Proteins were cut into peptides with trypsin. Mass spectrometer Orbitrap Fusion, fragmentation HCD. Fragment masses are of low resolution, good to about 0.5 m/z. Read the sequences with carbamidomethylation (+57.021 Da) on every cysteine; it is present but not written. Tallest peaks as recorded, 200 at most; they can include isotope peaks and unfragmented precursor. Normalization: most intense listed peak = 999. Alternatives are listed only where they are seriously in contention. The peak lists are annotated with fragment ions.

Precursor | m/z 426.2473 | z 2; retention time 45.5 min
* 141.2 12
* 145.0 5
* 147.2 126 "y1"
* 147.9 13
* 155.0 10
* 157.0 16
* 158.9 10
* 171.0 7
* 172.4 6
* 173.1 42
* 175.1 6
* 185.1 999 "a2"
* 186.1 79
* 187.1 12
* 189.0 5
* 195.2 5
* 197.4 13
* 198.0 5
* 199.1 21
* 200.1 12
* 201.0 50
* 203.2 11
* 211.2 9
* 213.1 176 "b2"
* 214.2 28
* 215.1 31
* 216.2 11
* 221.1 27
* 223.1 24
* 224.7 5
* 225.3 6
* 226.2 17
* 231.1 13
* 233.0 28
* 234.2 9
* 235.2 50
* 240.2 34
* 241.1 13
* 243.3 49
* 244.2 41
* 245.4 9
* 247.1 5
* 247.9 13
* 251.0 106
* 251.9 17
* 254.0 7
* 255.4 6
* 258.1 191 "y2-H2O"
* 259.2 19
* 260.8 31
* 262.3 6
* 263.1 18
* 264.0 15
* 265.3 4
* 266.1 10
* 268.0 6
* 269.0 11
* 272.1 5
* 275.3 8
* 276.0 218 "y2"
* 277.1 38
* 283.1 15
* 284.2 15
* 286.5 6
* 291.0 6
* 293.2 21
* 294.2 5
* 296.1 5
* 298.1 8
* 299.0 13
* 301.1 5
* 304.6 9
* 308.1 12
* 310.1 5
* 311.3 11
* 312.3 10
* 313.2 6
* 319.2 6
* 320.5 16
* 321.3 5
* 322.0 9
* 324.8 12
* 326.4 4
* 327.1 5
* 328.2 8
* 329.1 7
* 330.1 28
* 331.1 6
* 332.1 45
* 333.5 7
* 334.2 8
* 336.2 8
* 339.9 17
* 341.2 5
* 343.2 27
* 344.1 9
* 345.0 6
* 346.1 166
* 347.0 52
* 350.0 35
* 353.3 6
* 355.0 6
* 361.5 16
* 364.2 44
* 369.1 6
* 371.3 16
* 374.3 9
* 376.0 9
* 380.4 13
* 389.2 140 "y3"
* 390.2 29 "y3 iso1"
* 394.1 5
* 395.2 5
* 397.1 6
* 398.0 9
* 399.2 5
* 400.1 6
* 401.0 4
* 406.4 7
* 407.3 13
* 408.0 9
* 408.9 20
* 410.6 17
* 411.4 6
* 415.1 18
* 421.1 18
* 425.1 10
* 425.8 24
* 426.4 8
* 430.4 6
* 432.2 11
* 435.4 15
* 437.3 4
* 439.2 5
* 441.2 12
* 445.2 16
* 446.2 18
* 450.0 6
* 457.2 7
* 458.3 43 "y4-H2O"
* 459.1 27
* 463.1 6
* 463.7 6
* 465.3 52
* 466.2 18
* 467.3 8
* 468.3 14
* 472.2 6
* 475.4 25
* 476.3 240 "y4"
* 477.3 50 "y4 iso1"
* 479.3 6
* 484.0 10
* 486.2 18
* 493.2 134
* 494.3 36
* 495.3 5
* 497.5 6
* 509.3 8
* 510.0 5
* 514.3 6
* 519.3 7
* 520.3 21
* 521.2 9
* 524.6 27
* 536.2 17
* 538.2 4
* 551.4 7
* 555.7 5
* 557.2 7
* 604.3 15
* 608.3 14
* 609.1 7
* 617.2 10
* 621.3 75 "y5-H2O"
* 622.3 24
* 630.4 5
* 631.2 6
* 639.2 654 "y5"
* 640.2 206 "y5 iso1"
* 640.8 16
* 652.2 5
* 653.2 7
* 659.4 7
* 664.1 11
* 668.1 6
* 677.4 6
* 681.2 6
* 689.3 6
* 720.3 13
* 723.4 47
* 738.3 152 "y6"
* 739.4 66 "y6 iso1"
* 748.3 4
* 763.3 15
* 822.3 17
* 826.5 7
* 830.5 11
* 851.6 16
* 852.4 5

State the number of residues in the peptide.
Peptide length = 7 residues.

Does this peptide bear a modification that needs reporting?
Nope.

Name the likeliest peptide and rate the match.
{"LVYSLEK": "99%"}

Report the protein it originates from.
Outer membrane efflux protein (HMPREF0389_01547, D6GTV8), residues 88 to 94.

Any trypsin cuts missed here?
Missed sites: 0.

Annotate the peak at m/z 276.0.
The peak at m/z 276.0 is the ion y2, which here means the last 2 residues (EK), charge 1+.

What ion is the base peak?
Peak at m/z 185.1, assigned a2: the first 2 residues (LV), charge 1+, minus CO.